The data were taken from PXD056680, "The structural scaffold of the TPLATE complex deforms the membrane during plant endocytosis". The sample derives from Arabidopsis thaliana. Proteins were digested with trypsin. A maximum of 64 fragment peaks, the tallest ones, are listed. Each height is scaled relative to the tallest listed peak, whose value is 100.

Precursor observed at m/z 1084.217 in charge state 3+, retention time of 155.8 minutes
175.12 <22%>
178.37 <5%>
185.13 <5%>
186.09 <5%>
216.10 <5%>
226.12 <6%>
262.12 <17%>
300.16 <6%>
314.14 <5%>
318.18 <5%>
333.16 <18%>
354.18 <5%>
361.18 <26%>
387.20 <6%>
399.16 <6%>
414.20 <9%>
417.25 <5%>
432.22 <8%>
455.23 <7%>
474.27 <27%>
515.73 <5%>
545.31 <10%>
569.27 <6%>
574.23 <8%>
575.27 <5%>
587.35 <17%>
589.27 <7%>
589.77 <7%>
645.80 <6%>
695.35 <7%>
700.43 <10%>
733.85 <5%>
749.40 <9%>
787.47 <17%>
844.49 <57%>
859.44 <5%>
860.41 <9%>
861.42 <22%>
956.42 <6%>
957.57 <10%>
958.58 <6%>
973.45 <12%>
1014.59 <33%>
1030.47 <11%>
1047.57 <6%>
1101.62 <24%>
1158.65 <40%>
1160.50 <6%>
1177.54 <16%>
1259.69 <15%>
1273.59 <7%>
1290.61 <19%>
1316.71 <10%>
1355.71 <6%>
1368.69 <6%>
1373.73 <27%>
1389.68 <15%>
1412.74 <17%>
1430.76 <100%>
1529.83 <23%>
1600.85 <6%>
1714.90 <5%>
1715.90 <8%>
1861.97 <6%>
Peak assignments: 175.12 = y1 +R, 361.18 = y2 +E(cam), 474.27 = y3 +L, 587.35 = y4 +L, 700.43 = y5 +L, 787.47 = y6 +S, 844.49 = y7 +G, 957.57 = y8 +L, 1014.59 = y9 +G, 1101.62 = y10 +S, 1158.65 = y11 +G, 1259.69 = y12 +T, 1316.71 = y13 +G, 1373.73 = y14 +G, 1430.76 = y15 +G, 1529.83 = y16 +V, 1600.85 = y17 +A, 1714.90 = y18 +N, 1861.97 = y19 +F, 185.13 = b2 +LA, 300.16 = b3 +D, 414.20 = b4 +N, 574.23 = b5 +C(cam), 973.45 = b9, 1030.47 = b10 +G, 1177.54 = b11 +F, 1290.61 = b12 +L, 1389.68 = b13 +V, 1355.71 = y14-H2O, 1412.74 = y15-H2O, 956.42 = b9-NH3, 1160.50 = b11-NH3, 1273.59 = b12-NH3, 186.09 = internal QG, 216.10 = internal GGT, 262.12 = internal FN, 318.18 = internal GFL, 333.16 = internal QGF, 417.25 = internal GFLV, 432.22 = internal VFNA, 1715.90 = y18 M+1
Plausible peptides:
#1 LADNC(cam)TGLQGFLVFNAVGGGTGSGLGSLLLE(cam)R (high)
Calculated monoisotopic mass: 3249.6452 Da
Matched intensity: 81%
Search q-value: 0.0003
Residues the ladder does not order: L1-A2, T6-Q9